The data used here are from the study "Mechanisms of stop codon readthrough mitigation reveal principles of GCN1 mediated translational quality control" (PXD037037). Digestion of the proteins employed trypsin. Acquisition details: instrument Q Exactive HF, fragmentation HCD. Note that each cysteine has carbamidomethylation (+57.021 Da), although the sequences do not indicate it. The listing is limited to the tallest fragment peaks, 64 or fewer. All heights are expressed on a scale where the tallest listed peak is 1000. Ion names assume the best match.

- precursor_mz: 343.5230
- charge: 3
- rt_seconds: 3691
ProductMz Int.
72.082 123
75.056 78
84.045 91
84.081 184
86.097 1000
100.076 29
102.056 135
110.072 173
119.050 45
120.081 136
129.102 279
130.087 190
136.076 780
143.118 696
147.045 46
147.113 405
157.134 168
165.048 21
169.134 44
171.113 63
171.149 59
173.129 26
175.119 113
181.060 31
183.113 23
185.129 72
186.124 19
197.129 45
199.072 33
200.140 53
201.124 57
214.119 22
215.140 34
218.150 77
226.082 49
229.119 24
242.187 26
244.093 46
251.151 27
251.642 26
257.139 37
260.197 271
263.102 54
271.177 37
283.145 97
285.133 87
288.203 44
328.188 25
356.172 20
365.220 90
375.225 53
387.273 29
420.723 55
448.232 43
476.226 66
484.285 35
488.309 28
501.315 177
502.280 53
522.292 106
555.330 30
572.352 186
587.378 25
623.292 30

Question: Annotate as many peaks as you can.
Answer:
y1 +K	147.113
y2 +A	218.150
y3 +F	365.220
y3^2	183.113
y4 +H	502.280
y4^2	251.642
b2 +GI	171.113
y1-18	129.102
y1-17	130.087
y2-18	200.140
y2-17	201.124
y7-18^2	420.723
a2	143.118
int. EN-18	226.082
int. EN	244.093
int. IH	251.151
int. HF-28	257.139
int. HF	285.133
int. HFA	356.172
Imm-E-18	84.045
Imm-K-17	84.081
Imm-L/I	86.097
Imm-E	102.056
Imm-H	110.072
Imm-F	120.081

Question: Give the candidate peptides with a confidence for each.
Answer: GIENIHFAK
Posterior probability: 99%

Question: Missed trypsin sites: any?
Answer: The peptide contains none.